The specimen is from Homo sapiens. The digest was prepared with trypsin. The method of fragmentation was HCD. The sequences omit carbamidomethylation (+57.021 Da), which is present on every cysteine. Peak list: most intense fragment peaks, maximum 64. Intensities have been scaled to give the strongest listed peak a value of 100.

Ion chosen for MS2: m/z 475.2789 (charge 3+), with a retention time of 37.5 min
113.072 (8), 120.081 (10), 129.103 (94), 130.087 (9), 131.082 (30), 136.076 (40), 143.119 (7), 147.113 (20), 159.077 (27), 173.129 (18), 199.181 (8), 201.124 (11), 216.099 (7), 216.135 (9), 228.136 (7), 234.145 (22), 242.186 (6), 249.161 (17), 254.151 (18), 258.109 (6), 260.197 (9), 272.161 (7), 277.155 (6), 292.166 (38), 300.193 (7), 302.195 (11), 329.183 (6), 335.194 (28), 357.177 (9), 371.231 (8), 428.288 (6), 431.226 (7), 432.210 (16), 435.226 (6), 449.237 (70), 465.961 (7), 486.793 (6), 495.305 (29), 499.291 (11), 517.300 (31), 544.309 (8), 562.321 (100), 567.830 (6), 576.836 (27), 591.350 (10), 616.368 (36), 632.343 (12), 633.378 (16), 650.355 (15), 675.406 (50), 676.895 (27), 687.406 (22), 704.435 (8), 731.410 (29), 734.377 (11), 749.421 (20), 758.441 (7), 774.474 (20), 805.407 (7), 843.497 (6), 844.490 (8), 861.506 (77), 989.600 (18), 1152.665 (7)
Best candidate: ASIYKSVIINTSK (prob. 99%)
Modifications: none; Chemical formula: C64H110N16O20; Calculated mass: 1422.8082 Da; Matched intensity: 81%; Bond coverage: 12 of 12; Organism: Homo sapiens; Neutral mass: 1422.815 Da
Assignments: 147.11 y1, 234.15 y2, 335.19 y3, 449.24 y4, 562.32 y5, 675.41 y6, 774.47 y7, 861.51 y8, 989.60 y9, 495.31 y9(2+), 1152.67 y10, 576.84 y10(2+), 633.38 y11(2+), 676.90 y12(2+), 159.08 b2, 272.16 b3, 435.23 b4, 650.36 b6, 749.42 b7, 129.10 y1-H2O, 130.09 y1-NH3, 216.14 y2-H2O, 431.23 y4-H2O, 432.21 y4-NH3, 544.31 y5-H2O, 843.50 y8-H2O, 486.79 y9-NH3(2+), 567.83 y10-H2O(2+), 254.15 b3-H2O, 632.34 b6-H2O, 731.41 b7-H2O, 844.49 b8-H2O, 131.08 a2, 173.13 SI-CO internal, 201.12 SI internal, 216.10 NT internal, 228.14 IN internal, 249.16 IY-CO internal, 277.16 IY internal, 292.17 YK internal, 300.19 SVI internal, 329.18 INT internal, 428.29 KSVI internal, 136.08 Y immonium